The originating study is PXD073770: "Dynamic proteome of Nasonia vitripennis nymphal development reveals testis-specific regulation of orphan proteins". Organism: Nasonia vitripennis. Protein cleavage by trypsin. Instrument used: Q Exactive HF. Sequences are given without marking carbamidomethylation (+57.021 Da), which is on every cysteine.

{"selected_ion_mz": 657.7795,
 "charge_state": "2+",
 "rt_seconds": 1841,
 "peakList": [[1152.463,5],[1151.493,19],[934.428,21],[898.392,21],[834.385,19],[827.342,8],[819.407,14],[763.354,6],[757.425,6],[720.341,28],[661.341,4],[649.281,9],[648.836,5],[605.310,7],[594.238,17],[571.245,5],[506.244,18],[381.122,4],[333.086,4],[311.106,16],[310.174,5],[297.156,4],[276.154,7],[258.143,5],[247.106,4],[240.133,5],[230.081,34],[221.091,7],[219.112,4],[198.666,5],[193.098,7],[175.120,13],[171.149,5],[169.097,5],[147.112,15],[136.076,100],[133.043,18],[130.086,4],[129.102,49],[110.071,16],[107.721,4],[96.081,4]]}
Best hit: YGCDVDVTEEK (almost certain, 99%)
Elemental formula: C54H83N13O23S
Calculated mass: 1313.5445 Da
Explained intensity: 59%
Bond coverage: 9 of 10
Protein: Partial AB-hydrolase lipase domain-containing protein (100122908, A0A7M7T8Z1)
Position in protein: 356-366
Protein's organism: Nasonia vitripennis
Order not fixed by the main ion series: T8-E9
Peak identities:
* 129.10 = y1-H2O
* 130.09 = y1-NH3
* 133.04 = imm. C(cam)
* 136.08 = imm. Y
* 147.11 = y1
* 193.10 = a2
* 221.09 = b2
* 258.14 = y2-H2O
* 276.15 = y2
* 333.09 = GCD internal
* 381.12 = b3
* 506.24 = y4
* 605.31 = y5
* 720.34 = y6
* 819.41 = y7
* 934.43 = y8
* 1151.49 = y10